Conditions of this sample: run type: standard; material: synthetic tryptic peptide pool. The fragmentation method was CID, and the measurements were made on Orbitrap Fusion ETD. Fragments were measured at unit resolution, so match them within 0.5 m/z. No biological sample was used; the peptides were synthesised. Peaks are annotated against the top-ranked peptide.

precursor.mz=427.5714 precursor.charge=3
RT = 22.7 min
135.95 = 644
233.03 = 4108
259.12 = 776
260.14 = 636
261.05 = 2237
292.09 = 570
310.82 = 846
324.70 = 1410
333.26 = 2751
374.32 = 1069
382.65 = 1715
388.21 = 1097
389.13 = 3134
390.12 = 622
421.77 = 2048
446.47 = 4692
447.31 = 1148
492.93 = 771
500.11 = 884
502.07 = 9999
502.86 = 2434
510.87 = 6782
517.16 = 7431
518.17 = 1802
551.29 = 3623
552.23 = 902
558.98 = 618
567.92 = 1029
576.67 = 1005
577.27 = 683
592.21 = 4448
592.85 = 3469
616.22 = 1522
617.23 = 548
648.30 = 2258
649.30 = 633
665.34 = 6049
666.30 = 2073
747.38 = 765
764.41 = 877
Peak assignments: y3 (388.21), y4 (551.29), y5 (665.34), y5^2 (333.26), y6 (764.41), y6^2 (382.65), y9^2 (510.87), y10^2 (592.21), b2 (261.05), b3 (389.13), b5 (517.16), b5^2 (259.12), b6 (616.22), b10^2 (567.92), y5-NH3 (648.30), y6-NH3 (747.38), b5-NH3 (500.11), b10-H2O^2 (558.98), a2 (233.03), precursor-H2O^3 (421.77), Y immonium (135.95), b3+i (390.12), b5+i (518.17), y4+i (552.23), b6+i (617.23), y5-NH3+i (649.30), y5+i (666.30)
Hits: {"PYQGAVNYKLK": 0.99}
Molecular formula: C60H93N15O16
Precursor error: -0.1 ppm
Share of listed intensity explained: 68%
Cleavages seen: 8 of 10
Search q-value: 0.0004
Observed mass: 1279.692 Da